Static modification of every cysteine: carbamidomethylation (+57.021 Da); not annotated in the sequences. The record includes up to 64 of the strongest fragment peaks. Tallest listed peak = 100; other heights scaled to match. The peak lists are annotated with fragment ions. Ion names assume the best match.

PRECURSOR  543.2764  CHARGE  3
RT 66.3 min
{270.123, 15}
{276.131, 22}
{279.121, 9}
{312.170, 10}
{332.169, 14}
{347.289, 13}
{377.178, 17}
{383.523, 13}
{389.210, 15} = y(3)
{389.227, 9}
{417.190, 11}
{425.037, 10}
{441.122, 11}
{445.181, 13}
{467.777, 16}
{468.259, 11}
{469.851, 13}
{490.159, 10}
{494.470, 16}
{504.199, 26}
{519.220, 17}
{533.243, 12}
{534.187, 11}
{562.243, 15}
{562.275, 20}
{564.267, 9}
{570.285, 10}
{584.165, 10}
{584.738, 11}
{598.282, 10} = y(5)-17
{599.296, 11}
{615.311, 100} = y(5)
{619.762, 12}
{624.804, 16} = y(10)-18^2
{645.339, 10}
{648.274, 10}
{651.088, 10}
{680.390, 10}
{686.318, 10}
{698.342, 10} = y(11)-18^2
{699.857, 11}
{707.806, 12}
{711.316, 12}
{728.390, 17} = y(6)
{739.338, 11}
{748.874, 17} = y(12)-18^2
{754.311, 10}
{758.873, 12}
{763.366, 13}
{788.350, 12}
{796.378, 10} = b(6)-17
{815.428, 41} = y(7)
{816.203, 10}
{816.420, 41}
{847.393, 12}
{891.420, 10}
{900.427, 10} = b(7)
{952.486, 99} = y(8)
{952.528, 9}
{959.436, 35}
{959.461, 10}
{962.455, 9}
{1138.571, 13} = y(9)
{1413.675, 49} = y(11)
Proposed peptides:
- LTFQWHSLPEVDR (0.99)
Modifications: none | Mass error: -5.0 ppm | Stretches of unproven order: L1-T2, F3-Q4, P9-E10, V11-R13

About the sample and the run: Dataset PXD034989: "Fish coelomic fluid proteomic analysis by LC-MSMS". enzyme=trypsin. Which instrument? timsTOF Pro.